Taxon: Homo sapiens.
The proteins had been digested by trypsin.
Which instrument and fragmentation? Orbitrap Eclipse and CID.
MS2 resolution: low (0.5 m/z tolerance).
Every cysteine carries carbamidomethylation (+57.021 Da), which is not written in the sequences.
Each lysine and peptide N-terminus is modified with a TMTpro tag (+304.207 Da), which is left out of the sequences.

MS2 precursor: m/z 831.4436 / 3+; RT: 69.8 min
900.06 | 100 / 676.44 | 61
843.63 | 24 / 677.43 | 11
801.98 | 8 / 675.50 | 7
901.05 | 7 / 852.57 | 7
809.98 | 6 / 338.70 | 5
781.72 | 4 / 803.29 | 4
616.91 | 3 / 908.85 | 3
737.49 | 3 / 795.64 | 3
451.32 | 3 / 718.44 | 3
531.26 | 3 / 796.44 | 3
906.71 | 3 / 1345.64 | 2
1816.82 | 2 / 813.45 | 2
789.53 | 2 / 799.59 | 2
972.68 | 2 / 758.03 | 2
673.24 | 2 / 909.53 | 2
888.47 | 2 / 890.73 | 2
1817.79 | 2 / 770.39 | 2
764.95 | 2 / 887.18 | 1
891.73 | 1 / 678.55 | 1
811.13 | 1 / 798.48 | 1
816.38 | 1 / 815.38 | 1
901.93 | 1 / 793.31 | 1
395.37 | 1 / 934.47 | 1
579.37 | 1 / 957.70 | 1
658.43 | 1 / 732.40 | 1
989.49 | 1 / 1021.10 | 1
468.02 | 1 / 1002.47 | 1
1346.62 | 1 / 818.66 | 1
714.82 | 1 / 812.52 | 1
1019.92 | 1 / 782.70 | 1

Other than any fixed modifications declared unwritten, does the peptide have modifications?
Negative.

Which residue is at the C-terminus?
It is lysine (K).

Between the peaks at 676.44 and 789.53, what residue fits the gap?
Gap 113.09: leucine or isoleucine (L/I), residue mass 113.08.

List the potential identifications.
1) YQEYTNELQETLPQK, confident

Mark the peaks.
y1 at 451.32, y3 at 676.44, y3^2 at 338.70, y4 at 789.53, y11^2 at 803.29, b4 at 888.47, b5 at 989.49, b7^2 at 616.91, b8 at 1345.64, b8^2 at 673.24, b9^2 at 737.49, b10^2 at 801.98, b11^2 at 852.57, b12 at 1816.82, b12^2 at 908.85, b11-H2O^2 at 843.63, b12-H2O^2 at 900.06, y3 isotope at 677.43, b8 isotope at 1346.62, b12 isotope at 1817.79

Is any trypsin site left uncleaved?
None present.

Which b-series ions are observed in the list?
b4, b5, b7, b8, b9, b10, b11 and b12.

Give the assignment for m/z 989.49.
Peak m/z 989.49 -> b5: the first 5 residues (YQEYT), charge 1+.

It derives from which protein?
Serine/threonine-protein kinase TBK1 (TBK1, Q9UHD2), residues 647 to 661.